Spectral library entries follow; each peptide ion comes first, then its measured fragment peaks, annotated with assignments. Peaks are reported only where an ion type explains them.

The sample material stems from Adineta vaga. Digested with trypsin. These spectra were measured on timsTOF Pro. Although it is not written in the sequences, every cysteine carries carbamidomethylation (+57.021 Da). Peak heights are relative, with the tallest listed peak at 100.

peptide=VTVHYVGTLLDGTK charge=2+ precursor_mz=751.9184
602.323 | 100 = y11 2+
804.448 | 62 = y8
1066.574 | 62 = y10
600.315 | 56 = b5
903.513 | 53 = y9
437.251 | 44 = b4
699.385 | 37 = b6
572.321 | 30 = a5
409.256 | 25 = a4
702.382 | 25 = y13 2+
420.214 | 24 = y4
742.908 | 23 = parent-H2O 2+
651.861 | 22 = y12 2+
305.182 | 21 = y3
1204.643 | 16 = y11 13C
747.427 | 16 = y7
1203.639 | 14 = y11
301.132 | 11 = internal-HY
857.454 | 10 = b8
400.202 | 9 = internal-VHY
286.142 | 9 = internal-LDG
756.405 | 8 = b7
237.136 | 8 = internal-VH
671.393 | 8 = a6
273.134 | 7 = internal-HY-CO
582.308 | 7 = b5-H2O
786.441 | 7 = y8-H2O
1198.648 | 7 = b11
839.441 | 6 = b8-H2O
970.542 | 6 = b9
533.295 | 6 = y5
646.377 | 6 = y6
1048.563 | 5 = y10-H2O
338.183 | 5 = internal-TVH
593.314 | 5 = y11-H2O 2+
282.181 | 5 = b3-H2O
499.265 | 5 = internal-VHYV
402.203 | 4 = y4-H2O
952.524 | 4 = b9-H2O
885.500 | 4 = y9-H2O
258.144 | 3 = internal-VGT
1302.713 | 3 = y12
393.725 | 3 = y8-H2O 2+
1185.620 | 3 = y11-H2O
209.139 | 3 = internal-VH-CO
248.159 | 2 = y2
Conf.: 99%

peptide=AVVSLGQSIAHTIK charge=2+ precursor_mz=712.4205
954.536 | 100 = y9
769.455 | 41 = y7
1154.647 | 41 = y11
577.834 | 34 = y11 2+
1067.620 | 26 = y10
897.516 | 23 = y8
498.305 | 20 = y4
339.202 | 20 = b4-H2O
627.366 | 19 = y12 2+
569.342 | 18 = y5
682.423 | 18 = y6
534.315 | 18 = y10 2+
357.213 | 17 = b4
937.516 | 12 = y9-NH3
477.772 | 12 = y9 2+
880.498 | 10 = y8-NH3
1253.715 | 10 = y12
361.247 | 8 = y3
618.854 | 8 = y12-NH3 2+
525.314 | 7 = y10-H2O 2+
618.365 | 6 = y12-H2O 2+
452.287 | 6 = b5-H2O
270.182 | 5 = b3
703.912 | 5 = parent-NH3 2+
677.399 | 4 = y13 2+ 13C
936.520 | 4 = y9-H2O
260.198 | 4 = y2
509.310 | 4 = b6-H2O
569.320 | 4 = y11-NH3 2+
751.443 | 4 = y7-H2O
676.902 | 4 = y13 2+
480.292 | 4 = y4-H2O
551.325 | 4 = y5-H2O
879.521 | 3 = y8-H2O
664.413 | 3 = y6-H2O
1050.611 | 3 = y10-NH3
574.309 | 3 = b12-NH3 2+
1235.712 | 3 = y12-H2O
1136.647 | 2 = y11-H2O
1137.631 | 2 = y11-NH3
481.284 | 2 = y4-NH3
742.414 | 2 = b8
Conf.: 99%

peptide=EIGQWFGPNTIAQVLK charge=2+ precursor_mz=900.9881
1040.606 | 100 = y10
1187.674 | 44 = y11
614.298 | 37 = b5
761.359 | 34 = b6
596.286 | 33 = b5-H2O
428.215 | 28 = b4
983.586 | 26 = y9
558.364 | 25 = y5
410.206 | 21 = b4-H2O
733.368 | 20 = a6
586.299 | 18 = a5
687.384 | 17 = y12 2+
818.378 | 11 = b7
780.428 | 11 = y14 2+ 13C
772.490 | 9 = y7
487.327 | 9 = y4
779.922 | 9 = y14 2+
1373.758 | 9 = y12
743.348 | 8 = b6-H2O
744.338 | 8 = b6-NH3
483.293 | 8 = y9-H2O 2+
299.171 | 7 = internal-IGQ
892.479 | 6 = parent-NH3 2+
800.375 | 6 = b7-H2O
372.166 | 6 = internal-GQW
1130.529 | 5 = b10
519.232 | 5 = internal-GQWF
771.404 | 4 = y14-NH3 2+
671.450 | 4 = y6
678.870 | 4 = y12-NH3 2+
243.135 | 4 = b2
Conf.: 99%

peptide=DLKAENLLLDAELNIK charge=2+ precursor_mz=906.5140
915.516 | 100 = y8
1028.595 | 92 = y9
792.453 | 77 = y14 2+
802.425 | 67 = y7
557.297 | 59 = b5
687.408 | 59 = y6
897.504 | 52 = b8
487.326 | 46 = y4
784.425 | 46 = b7
428.251 | 44 = b4
848.996 | 43 = y15 2+
1125.624 | 35 = b10
357.213 | 31 = b3
616.365 | 29 = y5
880.478 | 26 = b8-NH3
669.394 | 23 = y6-H2O
1141.679 | 23 = y10
1255.726 | 20 = y11
767.398 | 19 = b7-NH3
1010.589 | 19 = b9
671.339 | 18 = b6
470.297 | 17 = y4-NH3
776.922 | 16 = b14 2+
357.177 | 14 = internal-ENL
429.201 | 14 = internal-LDAE
374.242 | 13 = y3
410.244 | 13 = b4-H2O
470.262 | 12 = internal-ENLL
1384.773 | 11 = y12
Conf.: 99%

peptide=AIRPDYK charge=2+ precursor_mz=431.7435
553.309 | 100 = b5
716.376 | 16 = b6
310.176 | 11 = y2
661.332 | 9 = y5-NH3
678.354 | 8 = y5
791.444 | 8 = y6
341.231 | 6 = b3
688.376 | 6 = a6
482.274 | 4 = internal-IRPD
324.202 | 3 = b3-NH3
660.349 | 3 = y5-H2O
522.261 | 3 = y4
313.239 | 2 = a3
396.229 | 2 = y6 2+
376.149 | 2 = internal-PDY
270.192 | 2 = internal-IR
323.219 | 1 = b3-H2O
Conf.: 90%

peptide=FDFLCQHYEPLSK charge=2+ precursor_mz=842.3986
444.284 | 100 = y4
711.349 | 78 = y11 2+
736.391 | 52 = y6
410.172 | 52 = b3
1240.508 | 45 = b9
873.447 | 44 = y7
573.324 | 42 = y5
1161.533 | 38 = y9
637.816 | 31 = y10 2+
948.403 | 26 = b7
234.145 | 23 = y2
833.889 | 22 = parent-NH3 2+
1001.510 | 20 = y8
1111.465 | 20 = b8
523.254 | 20 = b4
263.107 | 20 = b2
620.757 | 19 = b9 2+
581.280 | 17 = y9 2+
768.861 | 16 = y12 2+
833.393 | 14 = parent-H2O 2+
555.315 | 13 = y5-H2O
495.259 | 13 = a4
811.345 | 12 = b6
412.162 | 8 = internal-HYE-H2O
683.288 | 8 = b5
984.481 | 7 = y8-NH3
382.180 | 7 = a3
669.286 | 7 = b10 2+
426.272 | 6 = y4-H2O
430.169 | 5 = internal-HYE
1537.693 | 5 = b12
665.283 | 4 = b5-H2O
725.823 | 4 = b11 2+
760.841 | 4 = b12-NH3 2+
402.183 | 4 = internal-LCQ
347.229 | 4 = y3
983.503 | 4 = y8-H2O
Conf.: 99%